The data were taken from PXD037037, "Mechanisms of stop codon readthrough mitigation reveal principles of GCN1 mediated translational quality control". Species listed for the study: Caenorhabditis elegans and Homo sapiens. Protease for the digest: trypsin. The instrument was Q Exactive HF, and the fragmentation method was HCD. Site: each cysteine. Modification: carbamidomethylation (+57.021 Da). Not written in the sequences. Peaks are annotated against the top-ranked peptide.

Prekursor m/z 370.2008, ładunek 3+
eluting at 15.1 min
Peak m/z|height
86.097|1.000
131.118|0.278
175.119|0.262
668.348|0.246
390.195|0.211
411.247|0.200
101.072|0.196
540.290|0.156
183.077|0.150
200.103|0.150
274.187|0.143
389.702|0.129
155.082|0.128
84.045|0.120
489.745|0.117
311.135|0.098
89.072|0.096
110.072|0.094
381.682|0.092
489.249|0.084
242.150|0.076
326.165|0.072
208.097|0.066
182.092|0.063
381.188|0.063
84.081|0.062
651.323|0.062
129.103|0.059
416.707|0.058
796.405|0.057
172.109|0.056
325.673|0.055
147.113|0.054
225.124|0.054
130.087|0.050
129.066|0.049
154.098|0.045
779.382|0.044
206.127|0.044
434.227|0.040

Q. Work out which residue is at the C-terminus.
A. Arginine (R)

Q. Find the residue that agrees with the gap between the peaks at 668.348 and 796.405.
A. The spacing comes out at 128.057. That corresponds to glutamine (Q), residue mass 128.059.

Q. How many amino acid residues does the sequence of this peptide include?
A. 9 residues long.

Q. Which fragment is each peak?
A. 175.119 -> y1, 274.187 -> y2, 411.247 -> y3, 206.127 -> y3(2+), 540.290 -> y4, 668.348 -> y5, 796.405 -> y6, 434.227 -> y7(2+), 242.150 -> b2, 651.323 -> y5-NH3, 325.673 -> y5-H2O(2+), 326.165 -> y5-NH3(2+), 779.382 -> y6-NH3, 389.702 -> y6-H2O(2+), 390.195 -> y6-NH3(2+), 489.249 -> y8-H2O(2+), 489.745 -> y8-NH3(2+), 225.124 -> b2-NH3, 172.109 -> int QA-CO, 200.103 -> int QA, 84.045 -> imm E-H2O, 86.097 -> imm L/I, 101.072 -> imm Q, 110.072 -> imm H

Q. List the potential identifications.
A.
  LQAQQEHVR	confident, 99%

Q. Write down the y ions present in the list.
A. y1, y2, y3, y4, y5, y6 and y7.

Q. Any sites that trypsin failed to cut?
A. It has none.

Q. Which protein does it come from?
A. Transcription factor BTF3 homolog (icd-1, Q18885, Caenorhabditis elegans), residues 13 to 21.

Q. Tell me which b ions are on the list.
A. b2.